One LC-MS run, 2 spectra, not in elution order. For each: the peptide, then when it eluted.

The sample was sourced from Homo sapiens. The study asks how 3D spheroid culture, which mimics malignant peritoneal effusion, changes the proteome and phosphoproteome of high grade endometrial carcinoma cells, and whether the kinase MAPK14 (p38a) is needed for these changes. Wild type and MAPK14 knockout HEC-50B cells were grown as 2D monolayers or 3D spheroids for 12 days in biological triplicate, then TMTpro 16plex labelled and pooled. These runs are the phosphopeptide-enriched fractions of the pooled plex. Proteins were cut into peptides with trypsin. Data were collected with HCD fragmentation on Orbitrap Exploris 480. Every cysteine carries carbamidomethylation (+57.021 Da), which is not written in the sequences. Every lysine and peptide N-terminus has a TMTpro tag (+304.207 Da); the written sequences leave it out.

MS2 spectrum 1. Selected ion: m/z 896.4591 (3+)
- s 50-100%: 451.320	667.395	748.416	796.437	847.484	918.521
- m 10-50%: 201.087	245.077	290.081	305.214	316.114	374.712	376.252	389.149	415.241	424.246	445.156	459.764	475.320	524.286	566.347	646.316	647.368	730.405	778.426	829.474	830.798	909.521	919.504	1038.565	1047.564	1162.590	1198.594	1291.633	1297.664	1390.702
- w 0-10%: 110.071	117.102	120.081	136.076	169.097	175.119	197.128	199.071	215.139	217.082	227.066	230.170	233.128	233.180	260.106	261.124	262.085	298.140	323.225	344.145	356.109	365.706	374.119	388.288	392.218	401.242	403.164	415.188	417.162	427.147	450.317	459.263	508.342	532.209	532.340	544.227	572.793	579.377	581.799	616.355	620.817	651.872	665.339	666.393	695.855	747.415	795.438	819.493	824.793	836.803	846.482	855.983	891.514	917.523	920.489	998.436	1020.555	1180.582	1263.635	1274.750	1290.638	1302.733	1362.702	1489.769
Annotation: [(451.320, "y1 +K"), (566.347, "y2 +D"), (667.395, "y3 +T"), (796.437, "y4 +E"), (909.521, "y5 +I"), (1038.565, "y6 +E"), (1198.594, "y7 +C"), (1297.664, "y8 +V"), (376.252, "b1 +A"), (475.320, "b2 +V"), (532.340, "b3 +G"), (647.368, "b4 +D"), (748.416, "b5 +T"), (847.484, "b6 +V"), (918.521, "b7 +A"), (1047.564, "b8 +E"), (1162.590, "b9 +D"), (1291.633, "b10 +E"), (1390.702, "b11 +V"), (1489.769, "b12 +V"), (778.426, "y4-H2O"), (891.514, "y5-H2O"), (1020.555, "y6-H2O"), (1180.582, "y7-H2O"), (730.405, "b5-H2O"), (829.474, "b6-H2O"), (819.493, "a6"), (1263.635, "a10"), (1362.702, "a11"), (199.071, "int DT-H2O"), (201.087, "int AE"), (217.082, "int DT"), (227.066, "int ED-H2O"), (245.077, "int ED"), (260.106, "int VC"), (262.085, "int CE-CO"), (290.081, "int CE"), (316.114, "int AED"), (344.145, "int DEV"), (356.109, "int EDE-H2O"), (374.119, "int EDE"), (389.149, "int VCE"), (403.164, "int CEI"), (445.156, "int AEDE"), (532.209, "int CEIE"), (305.214, "whole tag")]
Shortlist:
1) AVGDTVAEDEVVCEIETDK, probability 0.99
RT (min): 69.2

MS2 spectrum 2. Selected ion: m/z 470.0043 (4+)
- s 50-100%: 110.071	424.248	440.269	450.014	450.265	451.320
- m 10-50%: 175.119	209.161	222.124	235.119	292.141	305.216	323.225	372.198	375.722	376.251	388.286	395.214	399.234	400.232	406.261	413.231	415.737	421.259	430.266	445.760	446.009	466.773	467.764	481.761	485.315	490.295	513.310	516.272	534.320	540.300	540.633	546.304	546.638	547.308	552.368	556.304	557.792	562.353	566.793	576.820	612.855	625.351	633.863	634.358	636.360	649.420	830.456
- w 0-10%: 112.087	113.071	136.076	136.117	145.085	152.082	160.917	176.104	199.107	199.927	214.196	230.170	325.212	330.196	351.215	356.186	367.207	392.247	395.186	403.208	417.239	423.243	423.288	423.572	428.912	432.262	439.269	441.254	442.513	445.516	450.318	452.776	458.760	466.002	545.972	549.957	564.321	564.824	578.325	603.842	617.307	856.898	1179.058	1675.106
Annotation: [(175.119, "y1 +R"), (400.232, "y3 +PQ"), (375.722, "y6 2+ +PPR"), (424.248, "y7 2+ +P"), (376.251, "b1 +A"), (513.310, "b2 +H"), (432.262, "b5 2+ +PPR"), (636.360, "y5-NH3"), (367.207, "y6-NH3 2+"), (830.456, "y7-NH3"), (415.737, "y7-NH3 2+"), (458.760, "y8-H3PO4 2+"), (633.863, "y11-H3PO4 2+"), (466.773, "b6-H3PO4 2+"), (485.315, "a2"), (351.215, "int PPR"), (110.071, "imm(H)"), (112.087, "imm(R-NH3)"), (305.216, "whole tag")]
Shortlist:
1) AHPPRS(+79.97)PPPRPQR, probability 0.99
RT (min): 23.2